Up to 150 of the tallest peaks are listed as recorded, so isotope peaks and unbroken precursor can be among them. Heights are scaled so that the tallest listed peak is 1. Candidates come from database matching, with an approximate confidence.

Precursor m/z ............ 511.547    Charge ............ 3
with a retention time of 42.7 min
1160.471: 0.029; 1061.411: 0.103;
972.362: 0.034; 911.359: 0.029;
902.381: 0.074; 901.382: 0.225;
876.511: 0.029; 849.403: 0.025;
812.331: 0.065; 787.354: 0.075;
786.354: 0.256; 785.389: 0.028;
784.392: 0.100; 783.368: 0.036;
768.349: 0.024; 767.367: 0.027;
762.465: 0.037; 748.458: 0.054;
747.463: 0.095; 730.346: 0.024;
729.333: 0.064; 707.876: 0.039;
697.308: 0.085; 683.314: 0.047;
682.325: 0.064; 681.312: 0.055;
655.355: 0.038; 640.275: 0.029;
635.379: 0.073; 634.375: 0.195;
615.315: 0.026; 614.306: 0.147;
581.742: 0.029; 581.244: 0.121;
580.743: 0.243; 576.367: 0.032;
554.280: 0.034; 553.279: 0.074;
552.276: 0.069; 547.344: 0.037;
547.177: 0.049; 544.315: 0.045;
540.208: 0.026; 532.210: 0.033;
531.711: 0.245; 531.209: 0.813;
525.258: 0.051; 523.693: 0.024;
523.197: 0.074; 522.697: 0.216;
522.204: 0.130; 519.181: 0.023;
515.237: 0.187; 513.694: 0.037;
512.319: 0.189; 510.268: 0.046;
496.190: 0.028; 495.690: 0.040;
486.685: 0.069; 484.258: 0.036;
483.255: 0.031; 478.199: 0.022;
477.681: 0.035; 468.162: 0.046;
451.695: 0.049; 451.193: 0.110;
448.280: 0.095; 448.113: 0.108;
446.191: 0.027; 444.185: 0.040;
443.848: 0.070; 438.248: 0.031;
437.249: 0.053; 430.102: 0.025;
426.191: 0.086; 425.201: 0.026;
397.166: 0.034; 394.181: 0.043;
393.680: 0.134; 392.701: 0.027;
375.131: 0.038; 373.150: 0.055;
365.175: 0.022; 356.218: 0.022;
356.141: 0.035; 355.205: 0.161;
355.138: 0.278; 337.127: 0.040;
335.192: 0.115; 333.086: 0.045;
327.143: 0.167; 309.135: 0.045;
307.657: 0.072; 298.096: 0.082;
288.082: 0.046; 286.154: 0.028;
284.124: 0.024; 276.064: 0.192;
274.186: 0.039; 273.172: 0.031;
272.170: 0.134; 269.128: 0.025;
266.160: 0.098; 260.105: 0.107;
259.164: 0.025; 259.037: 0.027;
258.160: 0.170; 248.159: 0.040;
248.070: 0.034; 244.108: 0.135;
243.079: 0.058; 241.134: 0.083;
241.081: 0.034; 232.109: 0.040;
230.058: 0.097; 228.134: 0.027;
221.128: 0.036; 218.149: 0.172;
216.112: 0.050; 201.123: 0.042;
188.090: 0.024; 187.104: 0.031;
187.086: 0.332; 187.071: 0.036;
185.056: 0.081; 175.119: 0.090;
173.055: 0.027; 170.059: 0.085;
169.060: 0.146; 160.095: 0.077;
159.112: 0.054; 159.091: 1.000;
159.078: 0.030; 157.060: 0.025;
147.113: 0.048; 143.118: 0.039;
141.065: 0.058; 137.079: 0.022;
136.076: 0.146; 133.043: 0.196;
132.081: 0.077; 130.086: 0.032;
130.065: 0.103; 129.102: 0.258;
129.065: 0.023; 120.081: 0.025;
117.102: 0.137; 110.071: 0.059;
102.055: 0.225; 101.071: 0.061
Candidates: {"EGWVC(cam)DGDVC(cam)HKA": "near certain, 99%"}
Elemental formula: C63H93N19O22S2
Matched intensity: 58%
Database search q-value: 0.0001
Residues whose order the peaks leave open: E1-G2, K12-A13
Annotated peaks: 102.055 (a1), 110.071 (imm. H), 133.043 (imm. C(cam)), 159.078 (a2), 159.091 (imm. W), 160.095 (imm. W+i), 169.060 (b2-H2O), 173.055 (DG internal), 187.071 (b2), 201.123 (y2-NH3), 216.112 (GW-CO internal), 218.149 (y2), 232.109 (VC(cam)-CO internal), 244.108 (GW internal), 248.070 (C(cam)D-CO internal), 258.160 (WV-CO internal), 259.164 (WV-CO internal+i), 260.105 (VC(cam) internal), 266.160 (HK internal), 276.064 (C(cam)D internal), 286.154 (WV internal), 288.082 (DGD internal), 298.096 (C(cam)H internal), 307.657 (y5^2), 333.086 (C(cam)DG internal), 355.138 (b3-H2O), 355.205 (y3), 356.141 (b3-H2O+i), 373.150 (b3), 375.131 (VC(cam)D internal), 393.680 (y7^2), 394.181 (y7^2+i), 397.166 (VC(cam)H internal), 426.191 (C(cam)HK internal), 448.113 (C(cam)DGD internal), 451.193 (y8^2), 451.695 (y8^2+i), 515.237 (y4), 522.204 (y9-H2O^2), 522.697 (y9-NH3^2), 523.197 (y9-NH3^2+i), 525.258 (VC(cam)HK internal), 531.209 (y9^2), 531.711 (y9^2+i), 532.210 (y9^2+2i), 580.743 (y10^2), 581.244 (y10^2+i), 581.742 (y10^2+2i), 614.306 (y5), 729.333 (y6), 768.349 (y7-H2O), 786.354 (y7), 787.354 (y7+i), 901.382 (y8), 902.381 (y8+i), 1061.411 (y9), 1160.471 (y10)
Probable co-eluting peptide: KVQGNQELSVISTK (3+), giving 147.113 (y1), 248.159 (y2), 335.192 (y3), 547.344 (y5), 634.375 (y6), 655.355 (b6), 747.463 (y7), 784.392 (b7)

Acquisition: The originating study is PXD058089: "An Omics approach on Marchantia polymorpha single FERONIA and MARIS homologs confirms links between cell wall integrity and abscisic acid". Sampled organism(s): Marchantia polymorpha. Thalli with rhizoids ground, urea/DTT extraction, chloroform-methanol precipitation, trypsin digest; pooled library SCX StageTip fractionation; EASY-nLC 1200 C18 nanoLC, Q Exactive Plus, data-dependent Top15 HCD. Digestion of the proteins employed trypsin. Instrument used: Q Exactive Plus. Fragmentation used: HCD.